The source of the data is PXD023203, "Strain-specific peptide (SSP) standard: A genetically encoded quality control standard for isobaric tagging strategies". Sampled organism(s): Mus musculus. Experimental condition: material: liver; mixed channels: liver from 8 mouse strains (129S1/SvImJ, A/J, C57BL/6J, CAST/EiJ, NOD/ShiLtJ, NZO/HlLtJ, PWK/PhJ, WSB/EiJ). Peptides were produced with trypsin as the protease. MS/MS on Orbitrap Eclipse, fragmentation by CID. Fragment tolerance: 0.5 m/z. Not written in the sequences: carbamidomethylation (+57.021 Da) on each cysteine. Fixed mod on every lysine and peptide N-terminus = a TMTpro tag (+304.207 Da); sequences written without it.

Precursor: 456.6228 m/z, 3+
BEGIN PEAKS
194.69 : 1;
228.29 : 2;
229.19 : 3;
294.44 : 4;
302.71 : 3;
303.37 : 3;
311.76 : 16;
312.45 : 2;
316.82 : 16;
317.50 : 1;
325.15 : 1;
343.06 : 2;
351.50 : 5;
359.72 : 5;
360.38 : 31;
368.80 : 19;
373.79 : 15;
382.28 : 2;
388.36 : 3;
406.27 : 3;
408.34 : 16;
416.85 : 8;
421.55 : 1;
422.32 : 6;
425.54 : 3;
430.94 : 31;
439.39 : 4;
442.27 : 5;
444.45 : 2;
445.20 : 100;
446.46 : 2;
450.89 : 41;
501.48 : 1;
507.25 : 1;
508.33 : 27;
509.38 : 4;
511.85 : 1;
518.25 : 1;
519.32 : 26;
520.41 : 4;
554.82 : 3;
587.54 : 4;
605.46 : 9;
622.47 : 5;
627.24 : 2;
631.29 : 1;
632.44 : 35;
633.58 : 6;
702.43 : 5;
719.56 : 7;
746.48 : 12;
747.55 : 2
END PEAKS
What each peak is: 508.33 (y2 +GK), 622.47 (y3 +N), 311.76 (y3++), 368.80 (y4++ +N), 406.27 (b1 +T), 519.32 (b2 +I), 632.44 (b3 +L), 316.82 (b3++), 746.48 (b4 +N), 373.79 (b4++), 430.94 (b5++ +N), 450.89 (precursor-H2O+++), 509.38 (y2 isotope), 520.41 (b2 isotope), 633.58 (b3 isotope), 747.55 (b4 isotope)
Best candidate: TILNNGK - near certain, 99%
Modifications: only the fixed ones
Chemical formula: C48[13C]14H108N12[15N]4O17
Monoisotopic mass: 1366.8429 Da
Protein match: Carbonic anhydrase 3 (Ca3, P16015)
Protein positions: 58-64
Organism: Mus musculus
Observed mass: 1366.847 Da
Stretches of unproven order: G6-K7